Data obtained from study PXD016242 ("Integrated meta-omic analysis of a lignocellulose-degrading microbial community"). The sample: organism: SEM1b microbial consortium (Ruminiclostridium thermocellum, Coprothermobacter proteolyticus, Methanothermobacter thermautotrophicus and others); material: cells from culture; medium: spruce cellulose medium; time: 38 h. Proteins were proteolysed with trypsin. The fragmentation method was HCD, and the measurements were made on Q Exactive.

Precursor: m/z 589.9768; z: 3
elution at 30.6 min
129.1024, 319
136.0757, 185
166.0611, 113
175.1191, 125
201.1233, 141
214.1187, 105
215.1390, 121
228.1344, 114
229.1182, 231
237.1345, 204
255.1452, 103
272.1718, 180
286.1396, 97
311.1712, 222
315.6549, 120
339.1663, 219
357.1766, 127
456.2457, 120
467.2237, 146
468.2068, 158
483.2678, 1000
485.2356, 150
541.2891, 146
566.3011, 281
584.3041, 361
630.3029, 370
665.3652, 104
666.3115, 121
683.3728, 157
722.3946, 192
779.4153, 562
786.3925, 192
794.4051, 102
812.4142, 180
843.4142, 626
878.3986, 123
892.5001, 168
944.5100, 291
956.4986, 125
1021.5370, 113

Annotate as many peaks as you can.
175.1191 = y1 +R, 272.1718 = y2 +P, 483.2678 = y4 +PN, 630.3029 = y5 +M[Oxidation], 315.6549 = y5(2+), 786.3925 = y7 +GV, 843.4142 = y8 +G, 956.4986 = y9 +L, 485.2356 = b5, 584.3041 = b6 +V, 683.3728 = b7 +V, 812.4142 = b8 +E, 255.1452 = y2-NH3, 566.3011 = y5-CH4SO, 722.3946 = y7-CH4SO, 779.4153 = y8-CH4SO, 892.5001 = y9-CH4SO, 339.1663 = b4-NH3, 467.2237 = b5-H2O, 468.2068 = b5-NH3, 665.3652 = b7-H2O, 794.4051 = b8-H2O, 1021.5370 = b11-H2O, 201.1233 = internal-VE-CO, 214.1187 = internal-GGV, 228.1344 = internal-AGV, 229.1182 = internal-VE, 286.1396 = internal-GVE, 357.1766 = internal-AGVE

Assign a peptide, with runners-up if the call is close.
1) QAGVEVVELGGVM[Oxidation]PNPR (prob. 99%)

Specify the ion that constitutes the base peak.
The peak at m/z 483.2678 belongs to y4, i.e. the last 4 residues (PNPR), charge 1+.

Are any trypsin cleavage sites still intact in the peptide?
No missed sites.

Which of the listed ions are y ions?
y1, y2, y4, y5, y7, y8 and y9.

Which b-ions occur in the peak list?
b5, b6, b7 and b8.